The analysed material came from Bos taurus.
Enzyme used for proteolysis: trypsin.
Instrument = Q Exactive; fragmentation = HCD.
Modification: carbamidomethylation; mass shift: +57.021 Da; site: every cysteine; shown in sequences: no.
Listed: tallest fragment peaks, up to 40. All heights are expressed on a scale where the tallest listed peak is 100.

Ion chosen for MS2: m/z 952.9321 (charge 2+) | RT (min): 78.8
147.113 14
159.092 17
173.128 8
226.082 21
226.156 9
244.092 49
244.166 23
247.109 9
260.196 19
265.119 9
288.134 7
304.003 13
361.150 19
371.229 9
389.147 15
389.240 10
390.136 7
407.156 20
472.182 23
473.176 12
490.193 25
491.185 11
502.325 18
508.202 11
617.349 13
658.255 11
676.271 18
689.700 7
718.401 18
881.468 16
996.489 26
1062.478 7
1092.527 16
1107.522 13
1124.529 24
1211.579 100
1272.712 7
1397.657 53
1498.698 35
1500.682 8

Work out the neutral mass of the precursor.
The expression (m/z − 1.00728) × 2 evaluates to 1903.850 Da.

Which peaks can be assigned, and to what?
147.113 y1+ | 159.092 W immonium | 226.082 b2-H2O+ | 244.092 b2+ | 247.109 YT-H2O internal | 260.196 y2+ | 265.119 YT internal | 288.134 TW internal | 371.229 y3-H2O+ | 389.147 b3-H2O+ | 389.240 y3+ | 390.136 b3-NH3+ | 407.156 b3+ | 490.193 b4-H2O+ | 491.185 b4-NH3+ | 502.325 y4+ | 508.202 b4+ | 617.349 y5+ | 676.271 b5-H2O+ | 718.401 y6+ | 881.468 y7+ | 996.489 y8+ | 1107.522 y9-NH3+ | 1124.529 y9+ | 1211.579 y10+ | 1397.657 y11+ | 1498.698 y12+

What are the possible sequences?
ENYTWSQDYTDLELK - 99%

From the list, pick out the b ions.
b2, b3 and b4.

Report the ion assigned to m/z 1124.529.
m/z 1124.529 is due to y9+, that is, the last 9 residues (QDYTDLELK), charge 1+.